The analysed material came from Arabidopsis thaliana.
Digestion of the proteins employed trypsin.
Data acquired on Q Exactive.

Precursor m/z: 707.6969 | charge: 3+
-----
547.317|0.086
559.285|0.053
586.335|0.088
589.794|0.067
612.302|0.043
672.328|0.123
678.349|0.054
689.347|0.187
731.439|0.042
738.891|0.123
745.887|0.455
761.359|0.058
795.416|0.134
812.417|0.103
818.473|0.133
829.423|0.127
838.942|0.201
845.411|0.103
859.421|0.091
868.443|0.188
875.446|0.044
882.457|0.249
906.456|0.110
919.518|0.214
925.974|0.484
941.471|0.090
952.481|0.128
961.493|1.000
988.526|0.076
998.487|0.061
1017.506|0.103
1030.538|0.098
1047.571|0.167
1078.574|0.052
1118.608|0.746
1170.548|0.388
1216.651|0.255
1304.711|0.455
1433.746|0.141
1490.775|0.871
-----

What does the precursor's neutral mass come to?
Neutral mass: 2120.069 Da; formula: (m/z − 1.00728) × 3.

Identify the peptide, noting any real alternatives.
AQASSSVGESVAQTSEKDVLK (almost certain)

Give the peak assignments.
y19(2+) (961.493); y14 (1490.775); y10 (1118.608); y18(2+) (925.974); y14(2+) (745.887); y12 (1304.711); y17(2+) (882.457); y8 (919.518); y16(2+) (838.942); y9 (1047.571); y13 (1433.746); y19-18(2+) (952.481); y9-17 (1030.538); y6 (731.439)